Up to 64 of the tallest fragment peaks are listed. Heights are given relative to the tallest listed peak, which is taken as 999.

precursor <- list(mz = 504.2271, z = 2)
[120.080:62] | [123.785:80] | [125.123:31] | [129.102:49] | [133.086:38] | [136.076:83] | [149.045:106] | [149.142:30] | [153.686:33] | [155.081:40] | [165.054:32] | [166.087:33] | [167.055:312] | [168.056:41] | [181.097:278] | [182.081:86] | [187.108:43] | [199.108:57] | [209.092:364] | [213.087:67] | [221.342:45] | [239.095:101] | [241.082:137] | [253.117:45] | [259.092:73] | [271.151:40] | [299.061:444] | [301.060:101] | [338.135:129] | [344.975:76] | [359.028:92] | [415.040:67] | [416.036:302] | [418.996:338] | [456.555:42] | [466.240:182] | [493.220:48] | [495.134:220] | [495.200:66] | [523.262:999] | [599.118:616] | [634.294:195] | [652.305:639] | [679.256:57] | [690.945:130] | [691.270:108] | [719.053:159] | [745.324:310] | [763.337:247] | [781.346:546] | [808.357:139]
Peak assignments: 523.262 is y5; 652.305 is y6; 781.346 is y7; 209.092 is b2-H2O; 763.337 is y7-H2O; 634.294 is y6-H2O; 466.240 is y4; 808.357 is b8-H2O; 241.082 is int. EE-H2O; 338.135 is b3-H2O; 182.081 is y1; 136.076 is immonium Y; 259.092 is int. EE; 199.108 is a2; 253.117 is y2; 271.151 is int. GGR
Candidates, best first:
1. EPEEGGRAY (confidence 99%)
Mods: none; Elemental formula: C42H62N12O17; Error: +4.0 ppm; Explained intensity: 46%; Cleavages seen: 6 of 8; From protein: Tribbles homolog 3 (TRIB3, Q96RU7); Protein positions: 75-83; Species: Homo sapiens; Stretches of unproven order: E1-P2, G6-R7

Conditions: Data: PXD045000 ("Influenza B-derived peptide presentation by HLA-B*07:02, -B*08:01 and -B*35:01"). The sample material stems from Homo sapiens. Sample details: strain: C1R.B*35:01; material: B-lymphoblastoid cells; genotype: transfected with HLA-B*35:01; treatment: uninfected; extract: HLA class I peptides immunopurified with W6/32 antibody; fraction: pool 5. These are peptides measured without any protease digest. Data were collected on Q Exactive.